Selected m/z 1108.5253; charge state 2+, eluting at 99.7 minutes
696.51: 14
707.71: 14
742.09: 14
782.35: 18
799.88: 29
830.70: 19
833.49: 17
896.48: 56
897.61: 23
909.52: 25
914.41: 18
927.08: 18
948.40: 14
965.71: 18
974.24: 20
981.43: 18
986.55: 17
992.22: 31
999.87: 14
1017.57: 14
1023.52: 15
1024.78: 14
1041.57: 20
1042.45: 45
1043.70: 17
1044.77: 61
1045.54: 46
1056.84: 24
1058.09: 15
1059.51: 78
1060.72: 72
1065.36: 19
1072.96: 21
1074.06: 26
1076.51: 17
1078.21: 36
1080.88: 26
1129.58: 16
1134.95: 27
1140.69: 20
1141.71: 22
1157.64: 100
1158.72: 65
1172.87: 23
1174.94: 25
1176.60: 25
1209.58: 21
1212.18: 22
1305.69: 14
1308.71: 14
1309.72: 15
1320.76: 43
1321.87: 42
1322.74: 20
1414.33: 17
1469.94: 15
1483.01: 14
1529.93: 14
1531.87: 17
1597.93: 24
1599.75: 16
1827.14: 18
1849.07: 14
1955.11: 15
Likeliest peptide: NPPPPEGIEIIYNYGK[Carbamyl]EDQ, low, 40% / something unlisted, low, 60%
Assignments: y6 782.35, y7 896.48, y7 M+1 897.61, y8-H2O 1041.57, b10 1044.77, y8 1059.51, b11-NH3 1140.69, b11 1157.64, b11 M+1 1158.72, b12 1320.76, b12 M+1 1321.87, b14 1597.93, b17 1955.11

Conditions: Organisms in this study: Triticum aestivum and [Pennisetum] glaucum subsp. monodii. Experimental condition: extract: total protein, SDS-PAGE pre-fractionated, in-gel tryptic digest. Digestion of the proteins employed trypsin. Instrument: LTQ Orbitrap Elite; fragmentation: CID. Low-resolution MS/MS; allow 0.5 m/z on fragment masses.